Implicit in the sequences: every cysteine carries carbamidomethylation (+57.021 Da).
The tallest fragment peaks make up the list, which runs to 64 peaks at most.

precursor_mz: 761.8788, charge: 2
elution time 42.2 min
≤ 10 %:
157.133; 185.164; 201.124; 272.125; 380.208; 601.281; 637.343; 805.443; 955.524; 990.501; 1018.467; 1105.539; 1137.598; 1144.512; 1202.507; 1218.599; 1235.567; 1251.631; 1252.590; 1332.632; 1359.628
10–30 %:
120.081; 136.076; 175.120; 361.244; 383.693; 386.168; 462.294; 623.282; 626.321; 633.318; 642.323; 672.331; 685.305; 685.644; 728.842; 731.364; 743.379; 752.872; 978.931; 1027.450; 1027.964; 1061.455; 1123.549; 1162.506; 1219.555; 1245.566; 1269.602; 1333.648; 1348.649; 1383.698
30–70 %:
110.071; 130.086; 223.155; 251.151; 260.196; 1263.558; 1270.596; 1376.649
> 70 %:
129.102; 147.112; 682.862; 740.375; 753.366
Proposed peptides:
1) (+43.01)-DLNFERGGETTLK (prob. 80%)
Annotation: p-NH3 2+ at 753.366, y12 2+ at 682.862, y1-H2O at 129.102, y1 at 147.112, b11 at 1263.558, y1-NH3 at 130.086, b12 at 1376.649, y2 at 260.196, p-H2O 2+ at 752.872, b9 at 1061.455, a12 at 1348.649, b10 at 1162.506, b11-H2O at 1245.566, Imm-F at 120.081, b11-H2O 2+ at 623.282, y4 at 462.294, b3 at 386.168, y11 2+ at 626.321, y3 at 361.244, y10 at 1137.598, a11 at 1235.567, b10-H2O at 1144.512, b12-NH3 at 1359.628, y11 at 1251.631, b2 at 272.125

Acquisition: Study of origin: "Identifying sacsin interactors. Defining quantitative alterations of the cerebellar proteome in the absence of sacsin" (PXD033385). Species listed for the study: Homo sapiens and Mus musculus. The sample: strain: C57BL/6; material: cerebellum; genotype: wild type; extract: whole tissue lysate (8 M urea); method: Orbitrap Exploris 480. Proteolysis: trypsin. The method of fragmentation was HCD.